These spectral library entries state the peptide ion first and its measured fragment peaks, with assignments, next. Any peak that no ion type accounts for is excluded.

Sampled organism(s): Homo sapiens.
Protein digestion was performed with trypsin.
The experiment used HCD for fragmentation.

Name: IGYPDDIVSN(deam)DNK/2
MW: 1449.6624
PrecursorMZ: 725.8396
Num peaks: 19
129.102 28 y1-H2O
136.076 999 immonium Y
171.114 31 b2
244.130 25 y2-NH3
261.156 120 y2
328.114 115 internal-PDD
334.177 95 b3
376.182 29 y3
441.200 98 internal-PDDI
540.267 48 internal-PDDIV
559.256 330 y10^2
578.242 271 y5
640.786 84 y11^2
677.308 173 y6
905.410 96 y8
1020.435 47 y9
1021.446 50 y9 13C
1117.504 469 y10
1337.561 30 y12
Est. probability: 99%

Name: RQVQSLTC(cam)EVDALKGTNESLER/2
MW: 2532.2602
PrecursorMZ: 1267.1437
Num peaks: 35
157.108 49 y1-H2O
175.119 299 y1
268.139 30 b2-NH3
285.167 42 b2
417.245 35 y3
504.277 171 y4
512.291 25 b4
599.325 31 b5
633.315 38 y5
712.409 24 b6
730.333 17 y6-NH3
848.405 20 y7
905.427 81 y8
973.476 29 b8
1033.516 41 y9
1074.527 32 a9
1085.498 27 b9-NH3
1102.527 69 b9
1173.605 35 a10
1180.571 51 y21-NH3^2
1189.081 26 y21^2
1199.627 34 y11-H2O
1200.611 46 y11-NH3
1201.594 33 b10
1217.645 580 y11
1258.130 253 p-H2O^2
1258.626 999 p-NH3^2
1299.594 78 b11-NH3
1315.628 29 y12-NH3
1316.622 612 b11
1332.661 45 y12
1431.739 62 y13
1500.733 43 b13
1501.736 57 b13 13C
1628.827 66 b14
Est. probability: 99%